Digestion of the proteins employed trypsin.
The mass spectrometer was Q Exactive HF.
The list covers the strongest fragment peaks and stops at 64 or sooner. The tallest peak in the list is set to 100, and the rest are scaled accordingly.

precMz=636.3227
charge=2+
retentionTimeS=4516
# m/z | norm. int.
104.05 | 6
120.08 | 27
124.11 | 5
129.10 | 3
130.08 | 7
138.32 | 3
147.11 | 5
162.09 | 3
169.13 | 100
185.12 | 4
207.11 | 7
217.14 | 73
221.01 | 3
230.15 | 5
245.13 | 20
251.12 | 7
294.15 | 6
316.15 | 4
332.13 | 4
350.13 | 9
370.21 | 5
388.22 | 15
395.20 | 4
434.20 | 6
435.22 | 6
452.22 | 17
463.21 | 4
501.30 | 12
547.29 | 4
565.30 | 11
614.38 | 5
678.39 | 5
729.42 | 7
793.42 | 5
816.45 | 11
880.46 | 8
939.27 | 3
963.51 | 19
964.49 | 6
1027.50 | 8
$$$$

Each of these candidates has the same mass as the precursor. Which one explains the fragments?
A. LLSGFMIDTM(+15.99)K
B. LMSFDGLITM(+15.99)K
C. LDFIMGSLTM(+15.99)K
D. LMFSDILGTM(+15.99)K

D, that is, LMFSDILGTM(+15.99)K. Matches (b and y ions) = 3 for A, 7 for B, 3 for C and 10 for D.

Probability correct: 99%
Matched peaks: imm M 104.05; imm F 120.08; y1-H2O 129.10; y1 147.11; a2 217.14; b2 245.13; y2 294.15; int. SDI 316.15; int. FSD-H2O 332.13; int. FSD 350.13; y4-CH4SO 388.22; y3 395.20; y4-H2O 434.20; y4 452.22; y5-H2O 547.29; y5 565.30; y6-CH4SO 614.38; y6 678.39; y7 793.42; y8-CH4SO 816.45; y8 880.46; y9-CH4SO 963.51; y9 1027.50